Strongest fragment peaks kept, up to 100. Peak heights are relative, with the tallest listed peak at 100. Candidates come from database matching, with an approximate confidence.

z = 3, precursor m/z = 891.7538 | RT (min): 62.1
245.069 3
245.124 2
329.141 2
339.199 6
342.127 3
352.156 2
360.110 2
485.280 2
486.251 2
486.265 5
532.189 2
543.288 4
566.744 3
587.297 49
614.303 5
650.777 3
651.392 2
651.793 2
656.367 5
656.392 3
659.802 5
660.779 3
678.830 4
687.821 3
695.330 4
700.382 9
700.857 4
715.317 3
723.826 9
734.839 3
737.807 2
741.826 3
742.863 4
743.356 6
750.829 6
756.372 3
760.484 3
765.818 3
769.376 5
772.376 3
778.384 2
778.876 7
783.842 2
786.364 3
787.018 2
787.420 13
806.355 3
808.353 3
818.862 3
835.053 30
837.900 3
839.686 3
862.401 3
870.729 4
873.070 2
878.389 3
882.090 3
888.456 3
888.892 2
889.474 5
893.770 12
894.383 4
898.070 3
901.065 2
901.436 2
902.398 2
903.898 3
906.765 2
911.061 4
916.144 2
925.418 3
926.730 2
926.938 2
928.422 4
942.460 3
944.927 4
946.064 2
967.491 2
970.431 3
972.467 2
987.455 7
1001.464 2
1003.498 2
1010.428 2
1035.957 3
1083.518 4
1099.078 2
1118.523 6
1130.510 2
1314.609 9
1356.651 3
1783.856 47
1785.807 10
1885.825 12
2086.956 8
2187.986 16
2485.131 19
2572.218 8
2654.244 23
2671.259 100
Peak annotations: 587.297 -> y5; 700.382 -> y6 +I; 787.420 -> y7 +S; 888.456 -> y8 +T; 1003.498 -> y9 +D; 1118.523 -> y10 +D; 659.802 -> y12²⁺ +EA; 723.826 -> y13²⁺ +Q; 2187.986 -> y20; 835.053 -> y23³⁺ +PAF; 339.199 -> b4; 486.265 -> b5 +F; 543.288 -> b6 +G; 656.367 -> b7 +I; 614.303 -> b12²⁺; 742.863 -> b14²⁺ +QE; 778.384 -> b15²⁺ +A; 1785.807 -> b17 +DD; 987.455 -> b19²⁺ +TS; 2086.956 -> b20 +I; 715.317 -> y13-NH3²⁺; 2485.131 -> y23-H2O; 769.376 -> b15-H2O²⁺; 1083.518 -> b21-H2O²⁺; 329.141 -> internal-QEA; 342.127 -> internal-PED; 352.156 -> internal-HDV
Assignment: GLPAFGIYGHDVQEADDTSIPEDVK
Match probability: 0.99
Modifications: none
Chemical formula: C118H177N29O42
Calculated monoisotopic mass: 2672.2606 Da
Intensity explained: 37%
Bonds covered: 14 of 24
Measured neutral mass: 2672.240 Da

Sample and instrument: Proteins were proteolysed with trypsin.